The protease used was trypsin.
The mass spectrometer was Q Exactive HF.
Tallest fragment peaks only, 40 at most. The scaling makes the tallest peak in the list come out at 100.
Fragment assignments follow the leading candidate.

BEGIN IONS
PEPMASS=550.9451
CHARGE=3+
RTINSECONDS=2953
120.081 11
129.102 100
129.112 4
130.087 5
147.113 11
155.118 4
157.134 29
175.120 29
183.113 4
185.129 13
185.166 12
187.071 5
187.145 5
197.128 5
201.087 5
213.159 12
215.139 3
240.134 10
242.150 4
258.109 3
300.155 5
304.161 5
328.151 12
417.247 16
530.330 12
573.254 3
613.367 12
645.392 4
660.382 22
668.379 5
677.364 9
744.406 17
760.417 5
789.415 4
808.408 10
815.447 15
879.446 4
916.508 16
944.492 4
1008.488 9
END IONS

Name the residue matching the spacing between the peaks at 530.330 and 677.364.
Gap 147.034: methionine (M) with oxidation, residue mass 147.035.

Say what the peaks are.
- 175.120: y1 +R
- 304.161: y2 +E
- 417.247: y3 +L
- 530.330: y4 +L
- 677.364: y5 +M[+15.9949]
- 808.408: y6 +M
- 879.446: y7 +A
- 1008.488: y8 +E
- 613.367: y5-CH4SO
- 744.406: y6-CH4SO
- 815.447: y7-CH4SO
- 944.492: y8-CH4SO
- 183.113: b2-NH3
- 258.109: int(ADA)
- 129.112: immonium R

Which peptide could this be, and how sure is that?
KADAEKEAMM[+15.9949]LLER
ID confidence: highly likely
Next best: KADAEKEAM[+15.9949]MLLER [less likely]
Looks chimeric with: AIGVDIGGTGIK/2 at m/z 550.82, with y1 147.113, b2 185.129, b3 242.150, y7 645.392, y8 760.417, y10 916.508